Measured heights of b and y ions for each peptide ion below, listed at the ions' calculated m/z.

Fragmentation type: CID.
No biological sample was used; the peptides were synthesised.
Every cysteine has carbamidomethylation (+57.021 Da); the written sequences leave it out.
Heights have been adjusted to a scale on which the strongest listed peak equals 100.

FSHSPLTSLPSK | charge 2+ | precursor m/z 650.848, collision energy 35
533.80=100 y10^2
534.28=100 b10^2
842.50=83 y8
929.53=46 y9
459.20=24 b4
331.20=22 y3
970.50=20 b9
577.31=13 y11^2
577.80=13 b11^2
372.17=13 b3
632.36=12 y6
531.31=6 y5
444.28=5 y4
1066.59=4 y10
1067.55=3 b10
857.42=3 b8
770.38=3 b7
745.45=2 y7
429.21=2 b8^2
234.14=2 y2
373.23=2 y7^2
669.34=2 b6
235.11=2 b2
1154.58=1 b11
465.27=1 y9^2
556.25=1 b5
335.17=1 b6^2
421.75=1 y8^2
1153.62=1 y11

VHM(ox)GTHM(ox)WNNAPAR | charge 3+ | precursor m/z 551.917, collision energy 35
709.31=100 y12^2
237.13=35 b2
635.79=25 y11^2
642.33=22 y6
488.23=21 y8^2
528.29=20 y5
828.41=20 y7
343.21=18 y3
656.27=17 b11^2
414.25=17 y4
413.67=14 b7^2
620.75=13 b10^2
679.30=13 b6
506.71=9 b8^2
563.73=9 b9^2
384.17=8 b3
340.15=7 b6^2
542.24=5 b5
975.45=4 y8
826.33=4 b7
777.84=4 y13^2
740.32=3 b13^2
607.28=3 y10^2
175.12=3 y1
704.80=2 b12^2
556.76=2 y9^2
221.10=1 b4^2
441.19=1 b4
1012.41=1 b8
246.16=1 y2
264.65=1 y5^2
1126.46=1 b9
1112.51=1 y9
1311.54=1 b11

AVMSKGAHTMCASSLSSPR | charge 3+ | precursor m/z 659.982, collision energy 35
904.42=100 y17^2
733.38=85 y7
446.24=83 y4
964.45=75 y9
646.35=70 y6
804.42=59 y8
623.28=57 b12^2
838.90=56 y16^2
731.33=52 y14^2
587.76=49 b11^2
442.23=43 b9^2
574.30=34 b6
559.32=31 y5
766.85=31 b15^2
645.34=30 b7
359.20=28 y3
272.17=27 y2
782.40=26 b8
795.38=20 y15^2
517.28=17 b5
810.37=16 b16^2
1095.49=14 y10
548.25=13 y10^2
702.82=12 y13^2
389.19=11 b4
1014.49=11 b10
902.41=10 b18^2
853.89=10 b17^2
367.20=9 y7^2
1196.54=9 y11
302.15=9 b3
883.45=8 b9
1174.52=6 b11
710.31=5 b14^2
667.30=5 y12^2
259.14=5 b5^2
280.16=2 y5^2
953.95=2 y18^2
323.17=2 b7^2
1461.66=2 y14
1333.60=1 y12

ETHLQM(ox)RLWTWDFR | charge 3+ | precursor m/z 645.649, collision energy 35
322.19=100 y2
807.38=90 b12^2
727.85=26 y10^2
784.40=23 y11^2
623.29=11 y4
724.34=10 y5
606.30=9 b9^2
910.42=8 y6
852.92=7 y12^2
513.26=5 b8^2
590.31=4 y8^2
609.30=4 b5
663.82=4 y9^2
305.15=3 b5^2
368.16=3 b3
481.24=3 b4
656.83=2 b10^2
880.91=2 b13^2
749.87=2 b11^2
437.21=2 y3
1023.50=1 y7
903.45=1 y13^2
456.72=1 b7^2
912.44=1 b7
1025.52=1 b8
1211.60=1 b9
455.71=1 y6^2
512.26=1 y7^2
362.67=1 y5^2
231.10=1 b2
312.15=1 y4^2
378.67=1 b6^2
241.12=1 b4^2
1312.65=1 b10
184.58=1 b3^2
219.11=1 y3^2
1454.70=1 y10

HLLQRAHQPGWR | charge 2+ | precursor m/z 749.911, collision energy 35
984.55=100 b8
515.27=64 y4
719.43=51 b6
851.43=40 y7
856.49=31 b7
1324.70=31 b11
648.39=29 b5
780.39=26 y6
624.84=20 y10^2
681.38=18 y11^2
643.33=15 y5
251.15=15 b2
662.85=12 b11^2
492.78=12 b8^2
569.82=7 b10^2
1138.62=6 b10
1007.53=5 y8
568.30=3 y9^2
504.27=3 y8^2
364.23=3 b3
361.20=3 y2
418.22=2 y3
541.30=2 b9^2
428.75=2 b7^2
1248.67=2 y10
1081.60=1 b9
360.22=1 b6^2
1135.59=1 y9
426.22=1 y7^2

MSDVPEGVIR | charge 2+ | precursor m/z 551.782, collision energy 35
670.39=100 y6
433.18=24 b4
334.11=16 b3
769.46=8 y7
884.48=7 y8
971.52=5 y9
288.20=2 y2
444.29=2 y4
219.08=2 b2
815.36=2 b8
335.70=2 y6^2
573.34=1 y5
530.23=1 b5
385.23=1 y7^2
659.27=1 b6
387.27=1 y3
928.44=1 b9
486.26=1 y9^2
175.12=1 y1
442.75=1 y8^2
287.17=1 y5^2

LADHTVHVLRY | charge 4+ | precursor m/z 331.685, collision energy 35
404.22=100 y10^3
380.54=16 y9^3
387.70=8 b7^2
275.67=6 y4^2
342.19=4 y8^3
451.27=3 y3
444.26=3 y7^2
219.11=2 b4^2
185.13=2 b2
550.33=1 y4
344.20=1 y5^2
393.73=1 y6^2
338.18=1 y2
258.80=1 b7^3
512.79=1 y8^2
296.51=1 y7^3
437.21=1 b4
437.23=1 b8^2
291.82=1 b8^3
300.16=1 b3
182.08=1 y1
269.63=1 b5^2
570.30=1 y9^2
226.14=1 y3^2
637.33=1 b6
262.83=1 y6^3
229.80=1 y5^3
687.39=1 y5
319.17=1 b6^2
774.39=1 b7
887.51=1 y7
538.26=1 b5
493.77=1 b9^2

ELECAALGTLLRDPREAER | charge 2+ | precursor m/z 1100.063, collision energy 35
1442.73=100 b13
757.40=74 y6
1013.01=34 b18^2
914.48=9 y16^2
1035.54=8 y18^2
1327.70=6 b12
872.42=5 y7
844.39=2 b8
1058.52=2 b10
770.40=2 b14^2
1695.88=2 b15
375.20=2 y3
1028.52=2 y8
504.24=2 y4
848.45=2 b15^2
948.49=2 b17^2
603.24=1 b5
674.28=1 b6
1824.93=1 b16
834.46=1 y15^2
706.88=1 y12^2
945.43=1 b9
664.36=1 b12^2
678.37=1 y11^2
787.37=1 b7
1895.96=1 b17
1355.74=1 y11
1141.61=1 y9
763.43=1 y13^2
1254.69=1 y10
1171.60=1 b11
1539.78=1 b14
798.94=1 y14^2
660.34=1 y5
1596.88=1 y14
571.31=1 y9^2
1412.76=1 y12
1827.95=1 y16
532.21=1 b4

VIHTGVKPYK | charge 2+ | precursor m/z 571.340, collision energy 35
465.26=100 y8^2
792.46=38 y7
691.41=24 y6
407.23=20 y3
350.22=19 b3
929.52=16 y8
995.57=12 b9
607.36=12 b6
535.32=12 y4
508.29=11 b5
451.27=11 b4
735.45=10 b7
521.81=9 y9^2
498.29=8 b9^2
634.39=4 y5
213.16=3 b2
310.18=2 y2
832.50=1 b8
396.73=1 y7^2
368.23=1 b7^2
304.18=1 b6^2
346.21=1 y6^2
1042.60=1 y9

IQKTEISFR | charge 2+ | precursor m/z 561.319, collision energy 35
880.49=100 y7
752.39=79 y6
440.75=68 y7^2
242.15=51 b2
322.19=51 y2
522.30=41 y4
175.12=30 y1
504.78=28 y8^2
651.35=27 y5
409.22=27 y3
600.34=20 b5
471.29=19 b4
474.26=18 b8^2
357.21=14 b6^2
947.52=13 b8
713.42=9 b6
370.24=9 b3
800.45=7 b7
236.15=3 b4^2
326.18=3 y5^2
1008.55=1 y8

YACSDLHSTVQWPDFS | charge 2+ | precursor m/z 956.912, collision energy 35
1448.63=100 b12
1262.55=48 b11
465.20=37 y4
904.39=31 b15^2
651.28=30 y5
1134.49=26 b10
779.34=12 y6
830.86=12 b14^2
847.34=6 b7
934.37=5 b8
1035.42=4 b9
724.82=4 b12^2
773.34=4 b13^2
878.40=3 y7
1316.63=3 y11
710.28=3 b6
1203.54=2 y10
875.38=2 y15^2
1431.65=2 y12
839.86=2 y14^2
716.33=2 y12^2
1066.48=1 y9
602.28=1 y10^2
979.45=1 y8
759.85=1 y13^2
518.21=1 b9^2
1518.69=1 y13
658.82=1 y11^2
597.20=1 b5
631.78=1 b11^2
395.14=1 b3
482.17=1 b4
1660.71=1 b14
368.15=1 y3

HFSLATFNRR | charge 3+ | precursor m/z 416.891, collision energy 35
482.77=100 y8^2
556.29=97 b5
556.30=97 y9^2
285.13=21 b2
402.71=5 b7^2
537.78=4 b9^2
175.12=3 y1
439.25=3 y7^2
382.71=2 y6^2
243.13=2 b4^2
347.19=2 y5^2
485.25=2 b4
372.17=1 b3
445.26=1 y3
296.67=1 y4^2
657.34=1 b6
592.33=1 y4
331.22=1 y2
329.17=1 b6^2
166.11=1 y2^2
223.14=1 y3^2
693.38=1 y5
459.73=1 b8^2
804.40=1 b7
186.59=1 b3^2
764.42=1 y6
278.65=1 b5^2
918.45=1 b8
143.07=1 b2^2

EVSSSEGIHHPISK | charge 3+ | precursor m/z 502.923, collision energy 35
639.83=100 y12^2
552.79=51 y10^2
596.31=38 y11^2
444.76=16 y8^2
509.28=10 y9^2
359.70=6 y6^2
680.83=5 b13^2
229.12=5 b2
416.25=2 y7^2
581.34=1 y5
222.64=1 y4^2
291.17=1 y5^2
147.11=1 y1
234.14=1 y2
619.26=1 b6
316.15=1 b3
532.24=1 b10^2
718.40=1 y6
580.77=1 b11^2
463.71=1 b9^2
347.23=1 y3
403.18=1 b4
888.51=1 y8
789.36=1 b8
831.48=1 y7
676.28=1 b7
1063.48=1 b10

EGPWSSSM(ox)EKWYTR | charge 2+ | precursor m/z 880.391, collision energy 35
787.36=100 y12^2
625.31=76 y4
1203.55=51 y9
439.23=49 y3
753.40=34 y5
1290.58=33 y10
1116.51=20 y8
1029.48=17 y7
644.27=16 b6
1484.62=14 b12
557.24=14 b5
602.28=12 y9^2
515.24=12 y7^2
731.30=12 b7
276.17=12 y2
1321.55=11 b11
742.81=11 b12^2
1585.66=9 b13
793.34=9 b13^2
1135.47=8 b10
1007.38=8 b9
738.83=8 y11^2
558.76=4 y8^2
284.12=4 b3
568.24=2 b10^2
470.20=2 b4
882.45=2 y6
1476.66=1 y11
1630.73=1 y13